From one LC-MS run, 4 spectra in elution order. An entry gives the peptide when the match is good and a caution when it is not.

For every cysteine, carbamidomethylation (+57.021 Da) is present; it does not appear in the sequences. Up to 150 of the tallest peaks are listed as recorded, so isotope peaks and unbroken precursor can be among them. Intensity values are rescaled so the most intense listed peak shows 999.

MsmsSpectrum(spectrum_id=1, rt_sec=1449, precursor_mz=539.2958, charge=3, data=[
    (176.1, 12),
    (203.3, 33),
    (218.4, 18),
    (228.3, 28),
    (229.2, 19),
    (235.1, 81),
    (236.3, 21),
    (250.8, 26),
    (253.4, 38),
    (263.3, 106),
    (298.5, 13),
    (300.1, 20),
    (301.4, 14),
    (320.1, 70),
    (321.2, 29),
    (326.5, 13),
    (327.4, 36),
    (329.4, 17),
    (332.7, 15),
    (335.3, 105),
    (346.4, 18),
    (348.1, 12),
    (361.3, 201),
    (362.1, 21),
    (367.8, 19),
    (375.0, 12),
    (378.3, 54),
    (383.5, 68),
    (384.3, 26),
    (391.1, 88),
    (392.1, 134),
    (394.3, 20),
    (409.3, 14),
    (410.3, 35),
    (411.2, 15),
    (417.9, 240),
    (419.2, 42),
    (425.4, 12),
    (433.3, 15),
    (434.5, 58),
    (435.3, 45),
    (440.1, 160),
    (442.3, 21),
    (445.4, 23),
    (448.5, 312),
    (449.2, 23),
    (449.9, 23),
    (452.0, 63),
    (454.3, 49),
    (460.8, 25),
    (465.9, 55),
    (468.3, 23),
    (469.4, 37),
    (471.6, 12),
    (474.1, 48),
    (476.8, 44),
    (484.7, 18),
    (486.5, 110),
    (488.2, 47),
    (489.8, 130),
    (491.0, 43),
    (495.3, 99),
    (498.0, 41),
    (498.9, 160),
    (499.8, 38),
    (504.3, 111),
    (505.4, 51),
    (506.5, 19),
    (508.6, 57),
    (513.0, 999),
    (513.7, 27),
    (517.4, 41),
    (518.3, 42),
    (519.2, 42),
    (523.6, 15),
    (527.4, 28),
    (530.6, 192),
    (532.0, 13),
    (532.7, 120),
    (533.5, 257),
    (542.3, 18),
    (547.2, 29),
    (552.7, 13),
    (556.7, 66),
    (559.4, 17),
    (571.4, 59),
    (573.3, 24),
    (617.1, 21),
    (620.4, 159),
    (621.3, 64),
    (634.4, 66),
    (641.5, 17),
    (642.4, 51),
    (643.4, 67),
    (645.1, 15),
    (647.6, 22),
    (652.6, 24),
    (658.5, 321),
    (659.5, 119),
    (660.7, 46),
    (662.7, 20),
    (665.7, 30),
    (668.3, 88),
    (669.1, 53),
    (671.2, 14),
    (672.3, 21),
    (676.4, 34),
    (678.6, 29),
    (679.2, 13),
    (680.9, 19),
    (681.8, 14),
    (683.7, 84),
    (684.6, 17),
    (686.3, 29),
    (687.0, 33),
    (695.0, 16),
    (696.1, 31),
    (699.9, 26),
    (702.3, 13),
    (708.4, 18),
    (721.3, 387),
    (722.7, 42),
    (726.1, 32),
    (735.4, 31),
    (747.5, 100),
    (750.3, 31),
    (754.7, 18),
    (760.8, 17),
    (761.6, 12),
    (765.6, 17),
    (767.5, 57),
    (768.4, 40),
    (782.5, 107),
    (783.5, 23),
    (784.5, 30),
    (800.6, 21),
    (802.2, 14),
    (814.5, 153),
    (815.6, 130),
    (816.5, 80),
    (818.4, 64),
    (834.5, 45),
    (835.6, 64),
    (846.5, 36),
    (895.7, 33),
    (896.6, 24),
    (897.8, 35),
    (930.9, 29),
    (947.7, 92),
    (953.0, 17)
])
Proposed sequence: VKPNMVLITDESAAK 99%
Modified residues: none
Theoretical neutral mass: 1614.8651 Da
Error: +0.3 ppm
Backbone bonds with an ion: 5 of 14
Fragment matches: 228.3 -> b2, 335.3 -> b6 2+, 361.3 -> y7 2+, 392.1 -> b7 2+, 417.9 -> y8 2+, 448.5 -> b8 2+, 489.8 -> b9-H2O 2+, 498.9 -> b9 2+, 533.5 -> prec-H2O 3+, 620.4 -> y6, 621.3 -> y6 13C, 721.3 -> y7, 782.5 -> b7, 783.5 -> b7 13C, 834.5 -> y8, 895.7 -> b8, 896.6 -> b8 13C, 947.7 -> y9

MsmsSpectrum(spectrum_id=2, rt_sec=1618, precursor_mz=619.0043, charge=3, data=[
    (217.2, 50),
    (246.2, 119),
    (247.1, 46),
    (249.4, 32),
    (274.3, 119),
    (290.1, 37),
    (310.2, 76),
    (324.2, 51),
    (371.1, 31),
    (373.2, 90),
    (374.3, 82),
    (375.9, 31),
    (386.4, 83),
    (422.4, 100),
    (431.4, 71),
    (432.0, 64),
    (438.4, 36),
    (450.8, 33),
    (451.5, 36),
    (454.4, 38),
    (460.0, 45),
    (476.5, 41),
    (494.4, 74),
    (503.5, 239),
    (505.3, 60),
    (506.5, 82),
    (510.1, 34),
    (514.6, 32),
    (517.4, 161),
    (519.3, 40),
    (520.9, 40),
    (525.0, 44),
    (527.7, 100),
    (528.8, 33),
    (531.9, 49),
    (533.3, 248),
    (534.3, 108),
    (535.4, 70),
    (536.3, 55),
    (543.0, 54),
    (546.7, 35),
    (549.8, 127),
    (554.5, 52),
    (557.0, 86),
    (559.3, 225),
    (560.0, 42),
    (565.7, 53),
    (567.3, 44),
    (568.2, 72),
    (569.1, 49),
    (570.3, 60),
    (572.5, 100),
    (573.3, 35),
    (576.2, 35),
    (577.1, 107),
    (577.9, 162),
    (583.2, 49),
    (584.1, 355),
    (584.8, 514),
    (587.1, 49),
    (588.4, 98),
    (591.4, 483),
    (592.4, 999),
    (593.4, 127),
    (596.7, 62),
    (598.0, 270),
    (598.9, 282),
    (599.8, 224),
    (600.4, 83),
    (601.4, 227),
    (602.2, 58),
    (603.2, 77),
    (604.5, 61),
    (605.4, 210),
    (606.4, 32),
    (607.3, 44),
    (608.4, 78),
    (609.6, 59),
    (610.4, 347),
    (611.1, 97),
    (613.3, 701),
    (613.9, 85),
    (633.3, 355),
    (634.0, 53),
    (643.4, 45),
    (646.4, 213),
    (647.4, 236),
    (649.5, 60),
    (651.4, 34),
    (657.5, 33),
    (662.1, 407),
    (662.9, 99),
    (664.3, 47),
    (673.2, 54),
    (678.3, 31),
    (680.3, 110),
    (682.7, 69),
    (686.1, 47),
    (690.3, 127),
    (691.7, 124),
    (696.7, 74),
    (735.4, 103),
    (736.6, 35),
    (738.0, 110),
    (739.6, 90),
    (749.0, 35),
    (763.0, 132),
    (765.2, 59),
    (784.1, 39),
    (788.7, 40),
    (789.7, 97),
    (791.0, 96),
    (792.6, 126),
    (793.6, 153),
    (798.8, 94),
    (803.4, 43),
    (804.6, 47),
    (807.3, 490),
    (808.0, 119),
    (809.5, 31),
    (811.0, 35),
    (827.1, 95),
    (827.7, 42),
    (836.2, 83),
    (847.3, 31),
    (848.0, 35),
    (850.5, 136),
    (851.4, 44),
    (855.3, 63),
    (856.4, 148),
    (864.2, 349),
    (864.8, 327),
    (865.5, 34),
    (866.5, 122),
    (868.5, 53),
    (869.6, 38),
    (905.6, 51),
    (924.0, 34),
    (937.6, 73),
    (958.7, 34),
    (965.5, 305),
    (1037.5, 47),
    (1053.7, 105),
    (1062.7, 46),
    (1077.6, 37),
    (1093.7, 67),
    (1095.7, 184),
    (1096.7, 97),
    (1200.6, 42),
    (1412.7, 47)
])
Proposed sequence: KNPVAHLTGSGFIFNPR 99%
Modified residues: none
Theoretical neutral mass: 1853.9901 Da
Error: +0.5 ppm
Backbone bonds with an ion: 11 of 16
Fragment matches: 386.4 -> y3, 422.4 -> b4-NH3 or b8-H2O 2+, 503.5 -> b10 2+, 533.3 -> y4, 534.3 -> y4 13C, 613.3 -> prec-H2O 3+, 646.4 -> y5, 647.4 -> b6, 662.1 -> b13 2+, 735.4 -> b14 2+, 792.6 -> b15 2+, 793.6 -> y6, 807.3 -> y15 2+, 850.5 -> y7, 851.4 -> y7 13C, 864.2 -> y16 2+, 937.6 -> y8, 1062.7 -> b11, 1095.7 -> y10, 1096.7 -> y10 13C

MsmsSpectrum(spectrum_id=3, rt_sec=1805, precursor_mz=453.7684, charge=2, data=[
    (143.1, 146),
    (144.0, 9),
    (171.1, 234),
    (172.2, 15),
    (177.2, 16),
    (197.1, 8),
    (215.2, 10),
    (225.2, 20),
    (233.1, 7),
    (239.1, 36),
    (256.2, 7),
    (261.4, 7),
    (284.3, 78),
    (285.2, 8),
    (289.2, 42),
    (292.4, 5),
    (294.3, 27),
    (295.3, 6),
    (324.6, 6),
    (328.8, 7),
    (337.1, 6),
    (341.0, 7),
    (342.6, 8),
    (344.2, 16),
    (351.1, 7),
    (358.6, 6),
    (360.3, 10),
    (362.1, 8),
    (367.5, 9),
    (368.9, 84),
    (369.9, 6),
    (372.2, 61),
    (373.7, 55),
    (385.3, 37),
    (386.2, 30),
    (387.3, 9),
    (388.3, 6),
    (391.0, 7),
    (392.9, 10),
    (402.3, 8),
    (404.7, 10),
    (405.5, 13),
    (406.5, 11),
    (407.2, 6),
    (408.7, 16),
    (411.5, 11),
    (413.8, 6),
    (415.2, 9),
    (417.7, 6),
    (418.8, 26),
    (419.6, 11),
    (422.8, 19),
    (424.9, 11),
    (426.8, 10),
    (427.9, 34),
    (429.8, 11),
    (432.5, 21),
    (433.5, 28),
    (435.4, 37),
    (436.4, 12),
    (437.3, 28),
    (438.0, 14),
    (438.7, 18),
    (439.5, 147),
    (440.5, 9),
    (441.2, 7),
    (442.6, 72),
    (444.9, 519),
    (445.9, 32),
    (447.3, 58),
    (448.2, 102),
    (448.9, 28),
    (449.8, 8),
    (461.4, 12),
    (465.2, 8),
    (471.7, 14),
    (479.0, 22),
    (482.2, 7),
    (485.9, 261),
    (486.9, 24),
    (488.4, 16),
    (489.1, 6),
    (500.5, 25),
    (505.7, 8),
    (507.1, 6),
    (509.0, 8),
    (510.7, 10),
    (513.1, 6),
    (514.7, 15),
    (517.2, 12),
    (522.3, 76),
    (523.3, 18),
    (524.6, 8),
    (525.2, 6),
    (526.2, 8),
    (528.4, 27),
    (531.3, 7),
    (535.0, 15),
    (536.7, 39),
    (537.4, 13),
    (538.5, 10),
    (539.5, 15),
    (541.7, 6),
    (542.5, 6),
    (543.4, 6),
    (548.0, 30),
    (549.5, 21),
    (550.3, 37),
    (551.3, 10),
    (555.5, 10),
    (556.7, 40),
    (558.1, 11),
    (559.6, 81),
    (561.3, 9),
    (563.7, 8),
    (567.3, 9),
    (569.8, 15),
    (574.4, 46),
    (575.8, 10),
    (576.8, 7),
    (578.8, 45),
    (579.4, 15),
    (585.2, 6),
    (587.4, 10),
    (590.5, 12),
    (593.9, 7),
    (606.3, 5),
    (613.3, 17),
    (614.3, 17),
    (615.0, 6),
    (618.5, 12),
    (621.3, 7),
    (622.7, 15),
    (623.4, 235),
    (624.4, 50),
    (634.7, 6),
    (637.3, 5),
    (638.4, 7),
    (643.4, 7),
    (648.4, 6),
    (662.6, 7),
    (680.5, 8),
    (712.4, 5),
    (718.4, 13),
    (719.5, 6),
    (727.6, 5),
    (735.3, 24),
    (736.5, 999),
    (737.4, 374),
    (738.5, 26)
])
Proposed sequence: AVSEIIFK 65%
Fragment matches: 143.1 -> a2, 171.1 -> b2, 294.3 -> y2, 368.9 -> y6 2+, 444.9 -> prec-H2O 2+, 736.5 -> y6, 737.4 -> y6 13C

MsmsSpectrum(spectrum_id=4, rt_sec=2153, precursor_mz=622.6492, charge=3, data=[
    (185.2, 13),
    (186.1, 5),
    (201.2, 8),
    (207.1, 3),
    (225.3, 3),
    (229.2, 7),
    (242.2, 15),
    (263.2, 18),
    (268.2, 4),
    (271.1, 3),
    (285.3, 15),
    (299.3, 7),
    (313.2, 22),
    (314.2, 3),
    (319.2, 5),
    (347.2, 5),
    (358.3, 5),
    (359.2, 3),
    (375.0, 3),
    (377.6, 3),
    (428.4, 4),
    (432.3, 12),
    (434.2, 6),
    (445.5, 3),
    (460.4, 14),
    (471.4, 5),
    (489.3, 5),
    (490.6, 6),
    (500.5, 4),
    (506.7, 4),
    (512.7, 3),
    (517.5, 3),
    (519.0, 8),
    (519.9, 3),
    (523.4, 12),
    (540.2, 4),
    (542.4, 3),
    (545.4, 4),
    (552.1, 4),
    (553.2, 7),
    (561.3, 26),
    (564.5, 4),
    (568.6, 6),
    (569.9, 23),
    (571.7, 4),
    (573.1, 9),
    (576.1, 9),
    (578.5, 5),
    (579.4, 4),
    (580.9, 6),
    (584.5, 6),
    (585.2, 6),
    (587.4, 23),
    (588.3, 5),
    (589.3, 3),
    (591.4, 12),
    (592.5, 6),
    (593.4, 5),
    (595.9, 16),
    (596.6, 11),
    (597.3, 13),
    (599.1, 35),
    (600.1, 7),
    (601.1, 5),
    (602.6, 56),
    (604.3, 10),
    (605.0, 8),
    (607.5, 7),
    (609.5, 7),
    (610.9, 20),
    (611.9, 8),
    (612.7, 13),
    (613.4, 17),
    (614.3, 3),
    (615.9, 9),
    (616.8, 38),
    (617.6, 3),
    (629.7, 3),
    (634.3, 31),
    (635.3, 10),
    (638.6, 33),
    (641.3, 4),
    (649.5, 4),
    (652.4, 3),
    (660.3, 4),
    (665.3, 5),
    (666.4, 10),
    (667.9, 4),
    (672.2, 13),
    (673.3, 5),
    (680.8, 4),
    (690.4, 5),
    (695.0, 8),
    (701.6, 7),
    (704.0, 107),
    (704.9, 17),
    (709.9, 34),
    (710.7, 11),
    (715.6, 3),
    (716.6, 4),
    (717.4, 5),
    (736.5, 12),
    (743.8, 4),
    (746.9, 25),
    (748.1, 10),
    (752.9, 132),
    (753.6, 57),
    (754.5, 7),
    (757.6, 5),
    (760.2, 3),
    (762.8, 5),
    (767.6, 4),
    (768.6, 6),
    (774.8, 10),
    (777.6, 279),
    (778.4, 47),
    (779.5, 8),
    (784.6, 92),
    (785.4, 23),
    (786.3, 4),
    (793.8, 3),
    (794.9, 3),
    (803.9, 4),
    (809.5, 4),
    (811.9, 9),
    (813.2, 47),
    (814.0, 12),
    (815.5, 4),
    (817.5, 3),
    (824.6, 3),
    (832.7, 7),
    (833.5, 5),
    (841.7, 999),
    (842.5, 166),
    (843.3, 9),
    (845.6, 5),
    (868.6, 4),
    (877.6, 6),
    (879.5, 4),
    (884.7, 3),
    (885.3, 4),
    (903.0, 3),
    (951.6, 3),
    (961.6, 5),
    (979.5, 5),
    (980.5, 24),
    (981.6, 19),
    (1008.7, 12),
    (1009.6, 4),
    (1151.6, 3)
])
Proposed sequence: ALGAFMDTVVDALKDGDK 90%
Modified residues: none
Theoretical neutral mass: 1864.9241 Da
Error: +0.9 ppm
Backbone bonds with an ion: 6 of 17
Fragment matches: 313.2 -> b4, 587.4 -> b12-H2O 2+, 599.1 -> y17 3+, 616.8 -> prec-H2O 3+, 638.6 -> y12 2+, 704.0 -> y13 2+, 777.6 -> y14 2+, 813.2 -> y15 2+, 841.7 -> y16 2+

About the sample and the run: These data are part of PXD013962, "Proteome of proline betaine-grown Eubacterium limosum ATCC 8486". Organism of origin: Eubacterium limosum. The study asks which enzymes let the human gut acetogen Eubacterium limosum demethylate proline betaine to N-methyl proline. Cells grown on defined medium with proline betaine were profiled by proteomics, and the proteomes were compared with lactate-grown cells to find the proline betaine:tetrahydrofolate methyltransferase system. Experimental condition: strain: ATCC 8486; material: cells; medium: defined medium with 50 mM proline betaine; treatment: growth substrate proline betaine. The peptides come from proteins digested with trypsin. Mass spectrometer: Orbitrap Fusion. Fragment m/z values are accurate only to about 0.5.